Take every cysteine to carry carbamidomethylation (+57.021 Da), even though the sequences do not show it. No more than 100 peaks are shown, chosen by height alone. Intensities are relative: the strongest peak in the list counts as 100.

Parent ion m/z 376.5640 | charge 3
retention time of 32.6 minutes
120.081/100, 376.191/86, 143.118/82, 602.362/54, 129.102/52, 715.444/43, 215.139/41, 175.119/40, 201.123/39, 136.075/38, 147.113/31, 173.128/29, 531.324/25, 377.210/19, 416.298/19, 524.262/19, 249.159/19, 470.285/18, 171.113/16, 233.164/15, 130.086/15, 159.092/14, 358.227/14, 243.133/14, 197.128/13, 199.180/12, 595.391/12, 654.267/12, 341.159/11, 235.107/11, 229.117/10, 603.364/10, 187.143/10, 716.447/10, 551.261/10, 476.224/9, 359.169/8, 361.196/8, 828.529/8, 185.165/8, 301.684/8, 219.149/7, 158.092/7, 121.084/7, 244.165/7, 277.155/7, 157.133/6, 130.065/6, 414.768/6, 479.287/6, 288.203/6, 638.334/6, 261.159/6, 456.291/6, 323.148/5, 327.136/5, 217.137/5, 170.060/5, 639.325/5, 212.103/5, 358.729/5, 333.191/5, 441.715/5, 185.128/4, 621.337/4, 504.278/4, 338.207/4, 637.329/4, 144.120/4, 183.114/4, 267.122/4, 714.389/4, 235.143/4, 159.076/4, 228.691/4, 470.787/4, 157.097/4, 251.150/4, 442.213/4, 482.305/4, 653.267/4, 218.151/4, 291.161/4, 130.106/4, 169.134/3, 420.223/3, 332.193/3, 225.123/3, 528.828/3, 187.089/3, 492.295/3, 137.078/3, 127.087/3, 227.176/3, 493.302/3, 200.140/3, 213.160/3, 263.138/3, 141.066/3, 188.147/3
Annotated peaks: a2 = 143.118, y6 = 602.362, y1-H2O = 129.102, y7 = 715.444, y1 = 147.113, y9-H2O(2+) = 470.285, b2 = 171.113, y1-NH3 = 130.086, y7(2+) = 358.227, y6 iso1 = 603.364, y7 iso1 = 716.447, y8 = 828.529, y6(2+) = 301.684, y8(2+) = 414.768, y9(2+) = 479.287, y7(2+) iso1 = 358.729, a2 iso1 = 144.120, y9-H2O(2+) iso1 = 470.787, y1-H2O iso1 = 130.106, y3 = 332.193, y10(2+) = 528.828
Candidate sequences:
1. AVELLKAAQGK (confidence 0.95)
Mods: none
Formula: C50H90N14O15
Precursor error: -0.7 ppm
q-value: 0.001
Neutral mass: 1126.670 Da
Residues whose order the peaks leave open: K6-A8, Q9-G10

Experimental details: Digestion protease: trypsin. Instrument = Q Exactive HF; fragmentation = HCD.